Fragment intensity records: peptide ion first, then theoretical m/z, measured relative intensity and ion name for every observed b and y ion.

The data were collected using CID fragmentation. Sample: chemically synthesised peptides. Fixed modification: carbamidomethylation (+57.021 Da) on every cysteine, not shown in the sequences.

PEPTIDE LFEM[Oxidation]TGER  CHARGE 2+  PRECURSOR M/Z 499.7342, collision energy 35
175.119 3 y1
231.619 1 y4(2+)
261.160 27 b2
304.162 2 y2
305.137 1 y5(2+)
361.183 11 y3
369.658 7 y6(2+)
390.202 5 b3
443.192 23 y7(2+)
462.231 13 y4
537.238 5 b4
609.266 20 y5
638.285 3 b5
695.307 1 b6
738.309 100 y6
824.349 2 b7
885.377 10 y7

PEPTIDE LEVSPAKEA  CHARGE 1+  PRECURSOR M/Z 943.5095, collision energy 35
342.202 1 b3
347.193 7 y3
418.230 3 y4
429.234 4 b4
515.282 87 y5
526.287 1 b5
597.324 22 b6
602.314 36 y6
701.383 46 y7
725.419 30 b7
830.425 3 y8
854.462 100 b8

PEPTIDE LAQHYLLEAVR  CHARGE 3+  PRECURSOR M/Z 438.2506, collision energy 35
173.116 1 y3(2+)
175.119 8 y1
185.128 1 b2
237.637 4 y4(2+)
274.187 10 y2
294.179 44 y5(2+)
307.158 4 b5(2+)
313.187 1 b3
345.224 43 y3
350.721 13 y6(2+)
363.700 23 b6(2+)
420.242 52 b7(2+)
432.253 3 y7(2+)
450.246 1 b4
474.267 100 y4
484.764 16 b8(2+)
520.282 12 b9(2+)
569.816 3 b10(2+)
587.351 41 y5
600.330 1 y10(2+)
613.309 13 b5
700.435 4 y6
726.393 40 b6
839.477 7 b7
968.520 1 b8
1000.557 1 y8
1039.557 1 b9

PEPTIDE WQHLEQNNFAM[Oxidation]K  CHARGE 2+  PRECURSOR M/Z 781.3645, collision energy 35
294.148 4 y2
315.145 5 b2
365.185 6 y3
452.204 16 b3
499.224 1 y8(2+)
512.254 4 y4
525.741 1 b8(2+)
555.766 1 y9(2+)
565.288 12 b4
599.275 1 b9(2+)
624.296 100 y10(2+)
626.297 9 y5
634.794 2 b10(2+)
688.325 4 y11(2+)
694.331 15 b5
708.312 6 b11(2+)
822.389 8 b6
868.398 13 y7
936.432 6 b7
997.441 33 y8
1050.475 6 b8
1110.525 24 y9
1197.544 8 b9
1247.584 31 y10
1268.581 7 b10
1415.616 3 b11

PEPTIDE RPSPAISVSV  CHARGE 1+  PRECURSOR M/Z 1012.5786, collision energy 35
341.193 6 b3
391.219 1 y4
438.246 9 b4
504.303 3 y5
509.283 15 b5
575.340 1 y6
622.367 14 b6
672.393 28 y7
709.399 15 b7
759.425 9 y8
808.468 27 b8
856.477 25 y9
895.500 100 b9

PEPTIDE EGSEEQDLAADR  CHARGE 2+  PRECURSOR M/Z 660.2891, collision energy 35
187.071 1 b2
274.103 1 b3
290.146 23 y2
361.183 68 y3
394.698 1 y7(2+)
403.146 3 b4
432.220 100 y4
459.220 1 y8(2+)
523.741 1 y9(2+)
532.189 5 b5
545.304 47 y5
567.257 8 y10(2+)
595.768 1 y11(2+)
660.247 1 b6
660.331 1 y6
775.274 7 b7
788.390 56 y7
888.358 9 b8
917.432 32 y8
959.395 10 b9
1030.432 5 b10
1046.475 6 y9
1133.507 2 y10
1145.459 5 b11
1190.528 1 y11

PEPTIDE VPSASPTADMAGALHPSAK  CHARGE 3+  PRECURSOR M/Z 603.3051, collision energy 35
197.128 8 b2
218.150 1 y2
270.150 2 y5(2+)
284.160 2 b3
305.182 2 y3
326.692 2 y6(2+)
355.198 3 b4
362.211 1 y7(2+)
390.722 7 y8(2+)
402.235 19 y4
426.240 6 y9(2+)
442.230 7 b5
491.761 7 y10(2+)
539.282 19 b6
539.294 19 y5
549.274 2 y11(2+)
584.793 3 y12(2+)
635.316 3 y13(2+)
640.330 2 b7
652.378 11 y6
683.843 37 y14(2+)
703.840 21 b15(2+)
711.367 3 b8
723.415 7 y7
727.359 30 y15(2+)
752.367 3 b16(2+)
762.877 20 y16(2+)
780.436 26 y8
795.883 2 b17(2+)
806.393 100 y17(2+)
826.394 16 b9
831.401 4 b18(2+)
851.473 9 y9
854.920 26 y18(2+)
957.435 9 b10
982.514 1 y10
1028.472 1 b11
1085.493 2 b12
1097.541 1 y11
1156.530 3 b13
1269.614 1 b14
1269.626 1 y13
1366.678 1 y14

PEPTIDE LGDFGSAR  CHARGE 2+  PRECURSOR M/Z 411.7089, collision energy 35
171.113 24 b2
175.119 3 y1
195.608 1 y4(2+)
246.156 5 y2
269.143 1 y5(2+)
286.140 54 b3
326.656 5 y6(2+)
333.188 13 y3
355.167 1 y7(2+)
390.210 100 y4
433.208 21 b4
490.230 8 b5
537.278 58 y5
577.262 2 b6
648.299 2 b7
652.305 79 y6
709.326 55 y7

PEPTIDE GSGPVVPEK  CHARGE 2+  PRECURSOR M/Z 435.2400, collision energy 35
145.061 3 b2
147.113 2 y1
202.082 1 b3
276.155 1 y2
286.176 1 y5(2+)
299.135 1 b4
334.703 39 y6(2+)
363.213 100 y7(2+)
373.208 50 y3
398.203 6 b5
406.729 3 y8(2+)
472.277 12 y4
497.272 31 b6
571.345 4 y5
594.325 1 b7
668.398 11 y6
723.367 5 b8
725.419 17 y7
812.451 1 y8

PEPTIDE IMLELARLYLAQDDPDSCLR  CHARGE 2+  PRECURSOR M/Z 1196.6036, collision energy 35
448.234 1 y3
487.258 1 b4
535.266 42 y4
588.751 1 y10(2+)
600.343 1 b5
608.860 1 b10(2+)
644.378 1 b11(2+)
645.293 1 y11(2+)
650.293 1 y5
671.380 1 b6
708.408 1 b12(2+)
747.345 99 y6
765.921 1 b13(2+)
783.367 1 y13(2+)
823.435 1 b14(2+)
827.481 2 b7
861.417 1 y14(2+)
862.372 22 y7
896.936 1 y15(2+)
929.474 1 b16(2+)
940.565 1 b8
977.399 2 y8
1017.999 1 y17(2+)
1053.006 1 b18(2+)
1074.541 2 y18(2+)
1103.628 6 b9
1105.458 4 y9
1109.548 1 b19(2+)
1140.062 1 y19(2+)
1176.495 6 y10
1216.712 2 b10
1287.749 2 b11
1289.579 4 y11
1415.808 3 b12
1452.642 2 y12
1530.835 37 b13
1565.726 2 y13
1645.862 100 b14
1721.828 1 y14
1742.915 1 b15
1792.865 1 y15
1857.942 15 b16

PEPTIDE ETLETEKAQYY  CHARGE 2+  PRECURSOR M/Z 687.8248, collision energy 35
231.098 3 b2
344.182 7 b3
345.145 74 y2
401.193 1 y6(2+)
416.208 1 b7(2+)
451.716 1 y7(2+)
451.727 1 b8(2+)
473.203 17 y3
473.224 17 b4
515.756 9 b9(2+)
516.238 9 y8(2+)
544.240 6 y4
572.780 10 y9(2+)
574.272 14 b5
597.288 81 b10(2+)
623.304 2 y10(2+)
672.335 17 y5
703.314 17 b6
801.378 22 y6
831.409 7 b7
902.425 58 y7
902.447 58 b8
1030.505 100 b9
1031.468 52 y8
1144.552 8 y9
1193.568 17 b10
1245.600 1 y10